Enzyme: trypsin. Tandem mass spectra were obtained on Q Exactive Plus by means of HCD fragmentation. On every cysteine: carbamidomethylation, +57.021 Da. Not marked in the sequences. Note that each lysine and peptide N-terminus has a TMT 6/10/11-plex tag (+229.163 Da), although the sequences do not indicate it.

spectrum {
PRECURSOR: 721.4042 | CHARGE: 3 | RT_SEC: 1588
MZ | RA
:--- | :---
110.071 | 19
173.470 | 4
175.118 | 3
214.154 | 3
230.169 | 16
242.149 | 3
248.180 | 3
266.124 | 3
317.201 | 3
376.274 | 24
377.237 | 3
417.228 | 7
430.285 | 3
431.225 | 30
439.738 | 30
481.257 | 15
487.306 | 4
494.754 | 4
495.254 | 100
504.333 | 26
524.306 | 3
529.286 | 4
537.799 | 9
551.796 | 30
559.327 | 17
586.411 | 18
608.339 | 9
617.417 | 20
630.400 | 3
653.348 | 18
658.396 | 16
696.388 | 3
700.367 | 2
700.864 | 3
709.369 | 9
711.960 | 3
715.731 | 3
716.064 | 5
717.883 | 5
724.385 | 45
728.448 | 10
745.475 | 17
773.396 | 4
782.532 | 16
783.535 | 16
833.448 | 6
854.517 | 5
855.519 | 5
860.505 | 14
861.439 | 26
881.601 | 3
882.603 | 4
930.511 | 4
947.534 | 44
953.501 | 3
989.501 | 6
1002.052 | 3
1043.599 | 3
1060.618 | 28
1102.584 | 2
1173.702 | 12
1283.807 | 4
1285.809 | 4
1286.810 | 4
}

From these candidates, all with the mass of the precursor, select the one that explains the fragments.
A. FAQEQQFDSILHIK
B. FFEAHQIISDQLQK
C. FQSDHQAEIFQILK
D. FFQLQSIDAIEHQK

Option B: FFEAHQIISDQLQK.

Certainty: 0.99
Fragment annotation:
| m/z | ion |
|---|---|
| 110.07 | immonium H |
| 214.15 | internal QI-CO |
| 230.17 | cleaved tag |
| 242.15 | internal QI |
| 266.12 | internal HQ |
| 376.27 | y_1 |
| 377.24 | b_1 |
| 431.23 | b_5++ |
| 487.31 | y_2-NH3 |
| 495.25 | b_6++ |
| 504.33 | y_2 |
| 524.31 | b_2 |
| 551.80 | b_7++ |
| 608.34 | b_8++ |
| 617.42 | y_3 |
| 653.35 | b_3 |
| 696.39 | a_4 |
| 700.37 | b_10-H2O++ |
| 700.86 | b_10-H2O++ M+1 |
| 709.37 | b_10++ |
| 715.73 | precursor-NH3+++ |
| 716.06 | precursor-NH3+++ M+1 |
| 724.39 | b_4 |
| 728.45 | y_4-NH3 |
| 745.48 | y_4 |
| 773.40 | b_11++ |
| 833.45 | a_5 |
| 860.51 | y_5 |
| 861.44 | b_5 |
| 930.51 | y_6-NH3 |
| 947.53 | y_6 |
| 989.50 | b_6 |
| 1043.60 | y_7-NH3 |
| 1060.62 | y_7 |
| 1102.58 | b_7 |
| 1173.70 | y_8 |
Apparently also in the isolation window: SLEVPVPLK [z=2] - b_2 430.29, b_3 559.33, y_3 586.41, b_4 658.40, y_5 782.53, b_6 854.52, y_6 881.60